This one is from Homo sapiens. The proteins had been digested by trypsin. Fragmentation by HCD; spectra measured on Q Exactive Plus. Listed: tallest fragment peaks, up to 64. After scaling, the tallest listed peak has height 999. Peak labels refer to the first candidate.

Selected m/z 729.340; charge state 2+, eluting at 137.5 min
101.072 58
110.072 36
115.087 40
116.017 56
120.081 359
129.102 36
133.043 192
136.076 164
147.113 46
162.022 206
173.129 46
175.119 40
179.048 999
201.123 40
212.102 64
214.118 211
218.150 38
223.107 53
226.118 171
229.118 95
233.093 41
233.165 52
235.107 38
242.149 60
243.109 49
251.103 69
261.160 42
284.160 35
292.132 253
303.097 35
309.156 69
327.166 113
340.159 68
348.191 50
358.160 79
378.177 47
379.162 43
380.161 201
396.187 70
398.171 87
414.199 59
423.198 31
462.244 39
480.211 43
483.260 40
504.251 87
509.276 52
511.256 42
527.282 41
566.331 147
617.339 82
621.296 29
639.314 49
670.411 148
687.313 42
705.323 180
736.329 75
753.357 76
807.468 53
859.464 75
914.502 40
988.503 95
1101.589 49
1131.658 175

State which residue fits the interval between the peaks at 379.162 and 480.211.
Measured gap 101.049 versus residue mass 101.048: a match to threonine (T).

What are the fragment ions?
101.072 is immonium Q, 120.081 is immonium F, 133.043 is immonium C(cam), 136.076 is immonium Y, 173.129 is int SL-CO, 179.048 is y1, 201.123 is int SL, 212.102 is int NP, 223.107 is a2, 226.118 is int PQ, 233.093 is b2-H2O, 233.165 is int FL-CO, 235.107 is int SF, 242.149 is int LQ, 243.109 is int QN, 251.103 is b2, 261.160 is int FL, 292.132 is y2, 309.156 is int PQT-H2O, 327.166 is int PQT, 340.159 is int QNP, 348.191 is int SFL, 379.162 is y3, 380.161 is b3-H2O, 398.171 is b3, 414.199 is int PQTS, 480.211 is y4, 483.260 is a4, 511.256 is b4, 527.282 is int PQTSL, 621.296 is b5-H2O, 639.314 is b5, 687.313 is y6-H2O, 705.323 is y6, 736.329 is b6-NH3, 753.357 is b6

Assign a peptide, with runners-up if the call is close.
* YSFLQNPQTSLC[+57.0215] 0.99